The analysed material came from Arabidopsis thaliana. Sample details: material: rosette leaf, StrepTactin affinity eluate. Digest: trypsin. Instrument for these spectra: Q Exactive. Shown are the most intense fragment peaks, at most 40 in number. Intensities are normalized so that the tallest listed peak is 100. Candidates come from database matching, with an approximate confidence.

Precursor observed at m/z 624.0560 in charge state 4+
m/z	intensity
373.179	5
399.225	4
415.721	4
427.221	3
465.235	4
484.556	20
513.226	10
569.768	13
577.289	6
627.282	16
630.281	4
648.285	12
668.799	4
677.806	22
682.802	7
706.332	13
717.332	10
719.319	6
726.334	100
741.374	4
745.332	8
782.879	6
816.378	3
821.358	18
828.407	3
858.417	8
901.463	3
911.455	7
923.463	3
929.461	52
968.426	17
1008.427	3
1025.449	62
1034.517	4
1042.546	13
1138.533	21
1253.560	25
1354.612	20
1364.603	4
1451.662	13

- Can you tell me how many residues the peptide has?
  The peptide has 22 residues.

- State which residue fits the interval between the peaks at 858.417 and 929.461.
  The residue matching the gap of 71.044 is alanine (A), residue mass 71.037.

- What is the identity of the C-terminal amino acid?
  R = arginine.

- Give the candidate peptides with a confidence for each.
  TSDSKEPIAIPTDLGFDENC(cam)KR
Conf.: near certain

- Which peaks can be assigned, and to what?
  577.289  y4
706.332  y5
821.358  y6
968.426  y7
1025.449  y8
513.226  y8++
1138.533  y9
569.768  y9++
1253.560  y10
627.282  y10++
1354.612  y11
677.806  y11++
1451.662  y12
726.334  y12++
484.556  y12+++
782.879  y13++
923.463  y16++
648.285  b6
745.332  b7
858.417  b8
929.461  b9
465.235  b9++
1042.546  b10
1008.427  y8-NH3
668.799  y11-H2O++
717.332  y12-H2O++
630.281  b6-H2O
911.455  b9-H2O
828.407  b16-NH3++
901.463  a9
427.221  internal IPTD

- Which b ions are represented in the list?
  b6, b7, b8, b9 and b10.